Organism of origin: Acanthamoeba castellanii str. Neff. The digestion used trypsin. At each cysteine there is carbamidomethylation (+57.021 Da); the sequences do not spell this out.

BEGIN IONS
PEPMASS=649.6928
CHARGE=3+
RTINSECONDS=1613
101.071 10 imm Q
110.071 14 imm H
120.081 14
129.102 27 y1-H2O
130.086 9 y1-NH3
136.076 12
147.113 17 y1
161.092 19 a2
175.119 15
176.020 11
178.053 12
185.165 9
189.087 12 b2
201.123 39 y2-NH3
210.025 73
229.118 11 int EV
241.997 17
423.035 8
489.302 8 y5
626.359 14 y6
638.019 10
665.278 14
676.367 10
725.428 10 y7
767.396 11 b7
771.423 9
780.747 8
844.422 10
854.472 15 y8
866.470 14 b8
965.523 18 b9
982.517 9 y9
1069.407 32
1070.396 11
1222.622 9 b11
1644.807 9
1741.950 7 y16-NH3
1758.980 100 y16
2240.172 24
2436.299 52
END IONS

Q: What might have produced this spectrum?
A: TSPIRPDVVQEVHSALAK
Estimated confidence: 0.99

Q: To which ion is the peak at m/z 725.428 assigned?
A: That's y7 at m/z 725.428, in other words the last 7 residues (VHSALAK), charge 1+.

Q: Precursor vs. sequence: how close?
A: Calculation gives m/z 649.6935, hence an error of -1.0 ppm.

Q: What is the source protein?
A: Ribosomal protein L4/L1 family (ACA1_288360, L8HIT8), residues 18 to 35.

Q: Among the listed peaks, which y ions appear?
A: y1, y5, y6, y7, y8, y9 and y16.